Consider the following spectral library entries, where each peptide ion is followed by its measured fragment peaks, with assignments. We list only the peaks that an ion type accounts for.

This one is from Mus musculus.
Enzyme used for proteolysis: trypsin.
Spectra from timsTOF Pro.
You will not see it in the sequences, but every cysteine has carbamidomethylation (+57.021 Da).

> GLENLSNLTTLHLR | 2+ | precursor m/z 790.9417
288.202;3.0 (y2),
414.196;2.3 (b4),
425.262;9.6 (y3),
444.210;1.4 (int ENLS),
510.255;6.8 (b5-NH3),
538.339;1.9 (y4),
584.346;2.2 (y10^2),
586.314;1.8 (a6),
614.311;1.6 (b6),
639.391;5.8 (y5),
641.367;2.8 (y11^2),
697.375;1.6 (y12-NH3^2),
697.873;2.7 (y12-NH3^2+i),
710.345;1.5 (b7-H2O),
711.335;2.9 (b7-NH3),
728.358;2.1 (b7),
740.439;27.1 (y6),
781.928;3.9 (precursor-H2O^2),
835.506;1.6 (y7-H2O),
841.440;6.5 (b8),
853.520;17.8 (y7),
967.563;15.0 (y8),
1037.568;3.5 (y9-NH3),
1054.598;43.5 (y9),
1167.682;4.7 (y10),
1410.759;11.1 (y12),
1580.874;100.0 (precursor)
Confidence: 0.99